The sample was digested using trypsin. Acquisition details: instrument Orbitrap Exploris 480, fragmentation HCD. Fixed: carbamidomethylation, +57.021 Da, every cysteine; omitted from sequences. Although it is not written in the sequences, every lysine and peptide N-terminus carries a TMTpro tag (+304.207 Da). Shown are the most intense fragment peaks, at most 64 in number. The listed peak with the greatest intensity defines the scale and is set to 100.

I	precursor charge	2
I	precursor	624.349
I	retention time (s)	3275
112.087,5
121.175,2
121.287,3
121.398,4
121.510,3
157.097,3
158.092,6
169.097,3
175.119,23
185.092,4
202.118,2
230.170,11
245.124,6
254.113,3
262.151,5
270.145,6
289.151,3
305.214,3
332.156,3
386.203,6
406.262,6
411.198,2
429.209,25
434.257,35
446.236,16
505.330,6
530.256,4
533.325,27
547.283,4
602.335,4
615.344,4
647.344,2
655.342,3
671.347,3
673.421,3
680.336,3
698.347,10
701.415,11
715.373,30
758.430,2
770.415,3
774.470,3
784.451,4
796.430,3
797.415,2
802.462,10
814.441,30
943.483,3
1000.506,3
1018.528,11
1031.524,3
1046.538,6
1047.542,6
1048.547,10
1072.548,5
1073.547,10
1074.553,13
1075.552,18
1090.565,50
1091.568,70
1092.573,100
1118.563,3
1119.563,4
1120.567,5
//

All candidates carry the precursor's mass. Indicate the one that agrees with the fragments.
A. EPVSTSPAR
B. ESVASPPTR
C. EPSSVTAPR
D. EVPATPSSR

D, EVPATPSSR.

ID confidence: 99%
Fragment assignments: 434.257 -> b1; 715.373 -> y7; 814.441 -> y8; 533.325 -> b2; 429.209 -> y4-NH3; 175.119 -> y1; 446.236 -> y4; 701.415 -> b4; 698.347 -> y7-NH3; 802.462 -> b5; 270.145 -> internal PAT; 245.124 -> y2-NH3; 406.262 -> a1; 505.330 -> a2; 158.092 -> y1-NH3; 112.087 -> R-NH3 immonium; 262.151 -> y2; 530.256 -> y5-NH3; 615.344 -> p-H2O^2; 547.283 -> y5; 185.092 -> internal PS; 784.451 -> b5-H2O; 332.156 -> y3-NH3; 169.097 -> internal PA; 305.214 -> tag ion; 796.430 -> y8-H2O; 673.421 -> a4; 774.470 -> a5; 157.097 -> internal PS-CO; 797.415 -> y8-NH3